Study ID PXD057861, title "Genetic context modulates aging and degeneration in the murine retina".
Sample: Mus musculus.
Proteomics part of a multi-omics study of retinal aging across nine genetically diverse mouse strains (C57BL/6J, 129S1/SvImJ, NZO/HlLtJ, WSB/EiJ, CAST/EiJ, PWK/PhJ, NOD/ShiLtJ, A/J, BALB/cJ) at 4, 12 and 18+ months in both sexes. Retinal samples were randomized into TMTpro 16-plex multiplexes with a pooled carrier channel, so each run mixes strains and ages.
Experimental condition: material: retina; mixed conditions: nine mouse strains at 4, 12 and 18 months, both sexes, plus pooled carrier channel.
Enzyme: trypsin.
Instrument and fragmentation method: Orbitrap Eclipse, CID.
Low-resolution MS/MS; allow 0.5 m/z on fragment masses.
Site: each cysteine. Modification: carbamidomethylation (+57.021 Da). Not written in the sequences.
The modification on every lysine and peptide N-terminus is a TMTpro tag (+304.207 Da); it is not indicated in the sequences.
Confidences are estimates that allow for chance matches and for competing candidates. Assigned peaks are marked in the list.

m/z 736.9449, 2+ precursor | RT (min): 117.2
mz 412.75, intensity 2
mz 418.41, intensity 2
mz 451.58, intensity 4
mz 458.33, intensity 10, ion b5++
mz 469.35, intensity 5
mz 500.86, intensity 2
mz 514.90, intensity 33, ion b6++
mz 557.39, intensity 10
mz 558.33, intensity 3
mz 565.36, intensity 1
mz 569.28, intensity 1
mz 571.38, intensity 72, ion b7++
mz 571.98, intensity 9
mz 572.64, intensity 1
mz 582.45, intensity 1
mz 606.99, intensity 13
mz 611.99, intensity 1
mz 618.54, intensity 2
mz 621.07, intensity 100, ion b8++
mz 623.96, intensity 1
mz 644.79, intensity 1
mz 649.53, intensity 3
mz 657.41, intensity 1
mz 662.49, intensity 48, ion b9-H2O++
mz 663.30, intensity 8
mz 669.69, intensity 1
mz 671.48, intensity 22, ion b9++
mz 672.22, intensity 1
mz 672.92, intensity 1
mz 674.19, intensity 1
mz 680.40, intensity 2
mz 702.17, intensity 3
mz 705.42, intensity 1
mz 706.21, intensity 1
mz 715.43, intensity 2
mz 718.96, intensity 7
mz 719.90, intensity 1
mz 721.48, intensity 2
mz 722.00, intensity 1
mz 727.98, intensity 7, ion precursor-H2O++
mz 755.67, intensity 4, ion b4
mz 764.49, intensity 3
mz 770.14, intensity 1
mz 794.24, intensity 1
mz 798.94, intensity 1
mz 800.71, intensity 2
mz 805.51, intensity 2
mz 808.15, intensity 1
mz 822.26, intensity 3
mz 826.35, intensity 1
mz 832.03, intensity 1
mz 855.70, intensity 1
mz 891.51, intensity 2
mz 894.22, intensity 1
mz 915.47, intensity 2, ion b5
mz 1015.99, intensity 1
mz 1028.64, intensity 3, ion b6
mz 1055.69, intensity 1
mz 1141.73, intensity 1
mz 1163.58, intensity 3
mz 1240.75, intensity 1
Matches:
  LLSHCLLVTL | 0.99
Formula: C61[13C]7H118N14[15N]2O17S | Theoretical neutral mass: 1471.8757 Da | Termini: one end was not made by the enzyme | Order not shown by the fragments: L1-H4